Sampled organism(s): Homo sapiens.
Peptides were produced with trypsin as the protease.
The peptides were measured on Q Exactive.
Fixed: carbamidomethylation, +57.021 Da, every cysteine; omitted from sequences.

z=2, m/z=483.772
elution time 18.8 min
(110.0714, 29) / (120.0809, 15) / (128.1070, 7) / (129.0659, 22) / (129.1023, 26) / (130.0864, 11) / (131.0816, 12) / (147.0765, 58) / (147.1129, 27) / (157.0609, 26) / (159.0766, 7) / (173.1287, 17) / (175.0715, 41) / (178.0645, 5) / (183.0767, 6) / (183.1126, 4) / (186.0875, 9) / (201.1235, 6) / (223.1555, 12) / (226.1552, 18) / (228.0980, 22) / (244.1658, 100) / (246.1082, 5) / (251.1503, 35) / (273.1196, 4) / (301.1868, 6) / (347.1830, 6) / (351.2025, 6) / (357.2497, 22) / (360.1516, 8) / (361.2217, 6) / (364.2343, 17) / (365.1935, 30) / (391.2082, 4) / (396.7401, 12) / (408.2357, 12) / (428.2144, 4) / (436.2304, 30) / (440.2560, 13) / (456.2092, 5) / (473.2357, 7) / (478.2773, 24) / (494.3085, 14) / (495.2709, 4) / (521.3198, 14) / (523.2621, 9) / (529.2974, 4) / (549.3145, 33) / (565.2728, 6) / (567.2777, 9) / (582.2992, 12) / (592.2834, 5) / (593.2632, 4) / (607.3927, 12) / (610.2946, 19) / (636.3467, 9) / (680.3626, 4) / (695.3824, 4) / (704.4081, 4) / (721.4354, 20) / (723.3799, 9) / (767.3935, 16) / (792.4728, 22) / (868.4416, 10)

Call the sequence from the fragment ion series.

Since the precursor at m/z 483.772 has charge 2+, its neutral mass is 965.529 Da.

Series: y; read from: C-terminus; start: water plus a proton (19.018):
y1 147.1129: +128.0951 = K
y2 244.1658: +97.0529 = P
y3 357.2497: +113.0839 = L/I
y4 494.3085: +137.0588 = H
y5 607.3927: +113.0842 = L/I
y6 721.4354: +114.0427 = N
y7 792.4728: +71.0374 = A
Last y ion to MH+: 174.06 = perhaps S + S

b-ion series, N-terminus onward, starting at 1.007 (a proton):
b2 175.0715: +174.0642 = perhaps S + S
b3 246.1082: +71.0367 = A
b4 360.1516: +114.0434 = N
b5 473.2357: +113.0841 = L/I
b6 610.2946: +137.0589 = H
b7 723.3799: +113.0853 = L/I
Step from the final b ion to the whole peptide (MH+ - H2O): 225.15 = perhaps K + P (order unknown)

From these steps alone: [174.0642 Da]ANLHLPK. Mass does not tell L from I, so L stands for either.

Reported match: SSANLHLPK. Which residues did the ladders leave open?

174.0642: SS, 174.064 by calculation
Total: 965.529 Da calculated, 965.529 Da from the precursor.

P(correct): 0.99
Peak identities: 244.1658 y2+; 147.0765 a2+; 175.0715 b2+; 251.1503 int LH; 436.2304 int ANLH; 365.1935 int NLH; 110.0714 imm. H; 147.1129 y1+; 157.0609 b2-H2O+; 129.1023 y1-H2O+; 478.2773 int NLHL; 228.0980 b3-H2O+; 792.4728 y7+; 357.2497 y3+; 721.4354 y6+; 610.2946 b6+; 226.1552 y2-H2O+; 364.2343 int LHL; 494.3085 y4+; 440.2560 y8++; 396.7401 y7++; 223.1555 int LH-CO; 131.0816 int SA-CO; 582.2992 a6+; 607.3927 y5+; 130.0864 y1-NH3+; 723.3799 b7+; 186.0875 int AN; 360.1516 b4+; 159.0766 int SA; 473.2357 b5+; 361.2217 y6++; 246.1082 b3+; 592.2834 b6-H2O+; 456.2092 b5-NH3+; 704.4081 y6-NH3+; 273.1196 int SAN; 593.2632 b6-NH3+; 695.3824 a7+